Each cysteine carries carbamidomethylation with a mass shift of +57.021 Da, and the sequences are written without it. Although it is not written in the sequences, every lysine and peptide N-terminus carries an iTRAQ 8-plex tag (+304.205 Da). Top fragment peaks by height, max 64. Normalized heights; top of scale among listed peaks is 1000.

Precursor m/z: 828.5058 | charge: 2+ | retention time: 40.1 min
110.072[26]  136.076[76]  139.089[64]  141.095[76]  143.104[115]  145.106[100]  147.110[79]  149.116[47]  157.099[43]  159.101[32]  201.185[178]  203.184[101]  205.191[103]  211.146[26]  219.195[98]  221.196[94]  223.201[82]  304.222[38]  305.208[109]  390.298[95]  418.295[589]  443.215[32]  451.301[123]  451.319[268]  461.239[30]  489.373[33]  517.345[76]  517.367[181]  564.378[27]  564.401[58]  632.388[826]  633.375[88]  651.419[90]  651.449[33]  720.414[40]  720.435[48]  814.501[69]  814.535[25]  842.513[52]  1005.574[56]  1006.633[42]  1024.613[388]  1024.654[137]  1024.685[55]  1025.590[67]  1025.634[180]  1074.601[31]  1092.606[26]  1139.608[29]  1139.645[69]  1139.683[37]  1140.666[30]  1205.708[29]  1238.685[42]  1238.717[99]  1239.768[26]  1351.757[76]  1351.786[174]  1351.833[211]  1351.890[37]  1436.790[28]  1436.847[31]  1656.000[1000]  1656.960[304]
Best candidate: LVDPLYSIK (high, 99%)
Monoisotopic mass: 1655.0119 Da
Precursor error: -9.0 ppm
Bond coverage: 7 of 8
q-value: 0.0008
Source protein: Glucosamine-6-phosphate isomerase (GNPDA1, A0ABI8AI95)
Protein positions: 265-273
Protein's organism: Felis catus
Observed mass: 1654.997 Da
Ions assigned:
136.076,immonium Y
390.298,a1
418.295,b1
451.319,y1
461.239,PLYS internal
489.373,a2
517.367,b2
564.401,y2
632.388,b3
814.501,y4
814.535,a5
842.513,b5
1005.574,b6
1006.633,y6-H2O
1024.654,y6
1074.601,b7-H2O
1092.606,b7
1139.645,y7
1205.708,b8
1238.717,y8

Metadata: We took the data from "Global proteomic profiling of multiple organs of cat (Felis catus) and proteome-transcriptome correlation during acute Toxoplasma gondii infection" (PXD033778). The specimen is from Felis catus. The sample: time: 7 days post-infection. Protein cleavage by trypsin. Instrument for these spectra: TripleTOF 5600.